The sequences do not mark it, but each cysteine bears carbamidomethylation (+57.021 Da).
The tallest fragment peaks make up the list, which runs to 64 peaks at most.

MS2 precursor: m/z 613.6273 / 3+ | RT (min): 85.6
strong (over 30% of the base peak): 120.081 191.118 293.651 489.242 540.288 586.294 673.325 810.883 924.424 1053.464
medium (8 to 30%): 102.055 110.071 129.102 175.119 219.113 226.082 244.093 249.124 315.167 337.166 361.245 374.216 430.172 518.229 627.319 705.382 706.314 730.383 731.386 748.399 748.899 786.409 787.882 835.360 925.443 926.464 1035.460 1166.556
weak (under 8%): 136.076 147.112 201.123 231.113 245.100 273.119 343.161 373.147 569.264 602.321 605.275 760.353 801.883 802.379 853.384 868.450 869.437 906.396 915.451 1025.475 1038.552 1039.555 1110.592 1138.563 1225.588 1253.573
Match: AFTGREFDELSPS(+27.99)AQR
Certainty: 90%
Modifications: formylation on S13 | Theoretical neutral mass: 1837.8595 Da | Precursor error: +0.3 ppm | Explained intensity: 62% | Observed mass: 1837.860 Da
Marked peaks: 102.055 [immonium E], 120.081 [immonium F], 175.119 [y1], 191.118 [a2], 201.123 [internal LS], 219.113 [b2], 231.113 [internal FT-H2O], 249.124 [internal FT], 293.651 [y5²⁺], 337.166 [y6²⁺], 374.216 [y3], 489.242 [y4], 518.229 [b9-H2O²⁺], 569.264 [y5-NH3], 586.294 [y5], 673.325 [y6], 760.353 [y13²⁺], 786.409 [y7], 801.883 [y14-H2O²⁺], 802.379 [y14-H2O²⁺+i], 810.883 [y14²⁺], 915.451 [y8], 924.424 [b8], 1035.460 [b9-H2O], 1053.464 [b9], 1166.556 [b10], 1225.588 [a11], 1253.573 [b11]

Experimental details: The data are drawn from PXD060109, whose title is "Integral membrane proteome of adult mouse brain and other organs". The sample comes from Mus musculus. Recorded for this sample: genotype: wild type; material: heart; extract: integral membrane fraction (carbonate-extracted); time: adult. Enzyme: trypsin.